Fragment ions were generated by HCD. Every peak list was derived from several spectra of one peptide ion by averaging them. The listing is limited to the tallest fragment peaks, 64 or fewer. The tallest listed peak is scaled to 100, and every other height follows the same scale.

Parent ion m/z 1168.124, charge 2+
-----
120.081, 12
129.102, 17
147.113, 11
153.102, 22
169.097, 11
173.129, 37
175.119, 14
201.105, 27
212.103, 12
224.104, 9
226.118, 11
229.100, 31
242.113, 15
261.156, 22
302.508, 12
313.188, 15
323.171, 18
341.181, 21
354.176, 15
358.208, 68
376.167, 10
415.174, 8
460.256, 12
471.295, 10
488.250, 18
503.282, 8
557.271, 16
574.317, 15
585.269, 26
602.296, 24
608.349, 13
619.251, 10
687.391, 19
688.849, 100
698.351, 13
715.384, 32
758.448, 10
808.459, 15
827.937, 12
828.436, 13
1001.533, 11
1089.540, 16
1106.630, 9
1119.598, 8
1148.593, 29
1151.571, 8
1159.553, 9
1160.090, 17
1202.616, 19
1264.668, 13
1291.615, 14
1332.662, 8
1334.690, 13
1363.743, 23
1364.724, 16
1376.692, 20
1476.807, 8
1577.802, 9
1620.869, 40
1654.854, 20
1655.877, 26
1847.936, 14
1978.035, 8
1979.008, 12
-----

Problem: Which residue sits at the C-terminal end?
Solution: Residue: lysine (K).

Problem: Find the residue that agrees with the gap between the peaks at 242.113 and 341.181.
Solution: It works out to 99.068, which fits valine (V) (residue mass 99.068).

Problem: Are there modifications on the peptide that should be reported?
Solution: Negative.

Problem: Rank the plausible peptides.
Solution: PGSVFNIGSLGAENALSLHLPNK - very high, 99%

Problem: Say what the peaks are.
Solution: 358.208 -> y3, 1620.869 -> y16, 715.384 -> b7, 585.269 -> b6-NH3, 602.296 -> b6, 1363.743 -> y13, 261.156 -> y2, 341.181 -> b4, 687.391 -> a7, 488.250 -> b5, 323.171 -> b4-H2O, 129.102 -> y1-H2O, 1364.724 -> y13 isotope, 313.188 -> a4, 808.459 -> y7, 242.113 -> b3, 608.349 -> y5, 698.351 -> b7-NH3, 120.081 -> imm(F), 460.256 -> a5, 1979.008 -> b20 isotope, 147.113 -> y1, 471.295 -> y4, 224.104 -> b3-H2O, 1106.630 -> y10, 1476.807 -> y14, 1119.598 -> y22^2, 1978.035 -> b20

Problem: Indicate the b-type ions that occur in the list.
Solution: b3, b4, b5, b6, b7 and b20.

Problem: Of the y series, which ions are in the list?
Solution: y1, y2, y3, y4, y5, y7, y10, y13, y14, y16 and y22.